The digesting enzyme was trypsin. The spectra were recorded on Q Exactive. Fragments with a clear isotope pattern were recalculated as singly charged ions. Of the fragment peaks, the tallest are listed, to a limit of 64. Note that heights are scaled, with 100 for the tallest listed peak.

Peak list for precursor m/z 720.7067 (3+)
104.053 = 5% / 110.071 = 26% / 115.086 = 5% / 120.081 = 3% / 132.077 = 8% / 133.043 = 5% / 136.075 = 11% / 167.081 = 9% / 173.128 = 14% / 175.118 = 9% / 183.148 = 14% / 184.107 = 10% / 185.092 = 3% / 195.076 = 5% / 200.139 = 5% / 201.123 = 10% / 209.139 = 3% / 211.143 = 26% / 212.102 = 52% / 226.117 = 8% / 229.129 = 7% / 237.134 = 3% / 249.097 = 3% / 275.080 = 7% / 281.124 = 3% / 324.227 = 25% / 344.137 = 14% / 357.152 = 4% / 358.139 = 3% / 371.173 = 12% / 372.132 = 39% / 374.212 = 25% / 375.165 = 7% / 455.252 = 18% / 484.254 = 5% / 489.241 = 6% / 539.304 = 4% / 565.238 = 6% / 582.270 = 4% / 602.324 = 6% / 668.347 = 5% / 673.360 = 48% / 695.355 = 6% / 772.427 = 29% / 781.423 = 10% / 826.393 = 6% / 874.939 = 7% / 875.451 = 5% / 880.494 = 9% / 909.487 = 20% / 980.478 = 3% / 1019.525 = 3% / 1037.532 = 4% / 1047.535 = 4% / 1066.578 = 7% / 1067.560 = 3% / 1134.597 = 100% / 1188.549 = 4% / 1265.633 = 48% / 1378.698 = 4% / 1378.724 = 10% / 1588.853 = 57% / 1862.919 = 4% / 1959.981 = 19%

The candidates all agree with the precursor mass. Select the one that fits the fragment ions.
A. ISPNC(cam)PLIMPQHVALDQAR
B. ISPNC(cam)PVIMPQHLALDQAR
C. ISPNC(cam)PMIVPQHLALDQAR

Candidate A. Matches (b and y ions) = 17 for A, 10 for B and 10 for C.

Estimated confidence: 99%
Ion assignments:
175.12	y1 +R
374.21	y3 +QA
489.24	y4 +D
602.32	y5 +L
673.36	y6 +A
772.43	y7 +V
909.49	y8 +H
455.25	y8²⁺
1037.53	y9 +Q
1134.60	y10 +P
1265.63	y11 +M
1378.72	y12 +I
1588.85	y14 +PL
874.94	y15²⁺ +C(cam)
1862.92	y16 +N
1959.98	y17 +P
201.12	b2 +IS
229.13	y2-NH3
1019.53	y9-H2O
173.13	a2
167.08	int(SP-H2O)
183.15	int(PL-CO)
184.11	int(PN-CO)
185.09	int(SP)
209.14	int(HV-CO)
211.14	int(PL)
212.10	int(PN)
226.12	int(PQ)
237.13	int(HV)
275.08	int(NC(cam))
324.23	int(PLI)
371.17	int(C(cam)PL)
372.13	int(PNC(cam))
484.25	int(C(cam)PLI)
582.27	int(PNC(cam)PL)
695.36	int(PNC(cam)PLI)
104.05	M immonium
110.07	H immonium
133.04	C(cam) immonium